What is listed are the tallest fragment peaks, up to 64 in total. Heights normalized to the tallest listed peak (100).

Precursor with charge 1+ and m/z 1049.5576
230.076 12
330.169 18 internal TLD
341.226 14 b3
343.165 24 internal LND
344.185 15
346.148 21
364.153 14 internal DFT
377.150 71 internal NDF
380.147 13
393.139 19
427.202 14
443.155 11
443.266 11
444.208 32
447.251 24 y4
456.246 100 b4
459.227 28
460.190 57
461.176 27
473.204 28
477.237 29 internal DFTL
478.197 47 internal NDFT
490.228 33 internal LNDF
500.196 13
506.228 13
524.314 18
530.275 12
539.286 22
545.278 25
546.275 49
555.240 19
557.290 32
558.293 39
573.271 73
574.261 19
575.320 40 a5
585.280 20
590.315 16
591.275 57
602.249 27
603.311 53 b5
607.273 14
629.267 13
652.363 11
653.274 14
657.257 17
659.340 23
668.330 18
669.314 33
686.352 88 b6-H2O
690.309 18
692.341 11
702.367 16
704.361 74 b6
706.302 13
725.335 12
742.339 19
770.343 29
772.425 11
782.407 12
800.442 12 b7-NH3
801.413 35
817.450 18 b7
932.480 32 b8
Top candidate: ILNDFTLDV
Est. probability: 99%
Calculated mass: 1048.5441 Da
Precursor mass error: +6.0 ppm
Intensity explained: 39%
Bond coverage: 6 of 8
Protein match: Uridine 5'-monophosphate synthase (UMPS, P11172)
Location: 286-294

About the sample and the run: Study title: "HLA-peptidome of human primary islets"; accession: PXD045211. The material is from Homo sapiens. Recorded for this sample: material: pancreatic islets; clinical group: non-diabetic donor; treatment: none (untreated); extract: HLA class I-bound peptides (W6/32 immunoprecipitation). Take into account that no protease digestion was applied to these peptides. Mass spectrometer: timsTOF SCP.